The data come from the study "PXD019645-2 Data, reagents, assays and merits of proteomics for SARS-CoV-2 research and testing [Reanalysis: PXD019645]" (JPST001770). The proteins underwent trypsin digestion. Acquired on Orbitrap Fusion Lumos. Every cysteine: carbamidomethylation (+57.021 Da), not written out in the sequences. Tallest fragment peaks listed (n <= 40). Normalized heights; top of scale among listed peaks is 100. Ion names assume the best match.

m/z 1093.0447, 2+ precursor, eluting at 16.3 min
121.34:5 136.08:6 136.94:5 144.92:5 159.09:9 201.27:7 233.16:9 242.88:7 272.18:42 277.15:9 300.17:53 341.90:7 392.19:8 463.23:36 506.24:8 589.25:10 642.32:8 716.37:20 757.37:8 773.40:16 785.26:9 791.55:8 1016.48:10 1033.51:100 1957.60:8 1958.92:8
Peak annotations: 392.19 is y3, 506.24 is y4, 716.37 is y6, 773.40 is y7, 1033.51 is y9, 300.17 is b2, 463.23 is b3, 1016.48 is y9-NH3, 272.18 is a2, 277.15 is internal LY, 642.32 is internal PYGPIN, 136.08 is imm. Y, 159.09 is imm. W
Possible sequences:
1) WLYLFEGSGVPYGPINNMK, 90%
Modified residues: none
Molecular formula: C104H149N23O27S
Monoisotopic mass: 2184.0714 Da
Matched intensity: 77%
Residues the ladder does not order: W1-L2, L4-V10, P11-Y12, P14-I15, N17-K19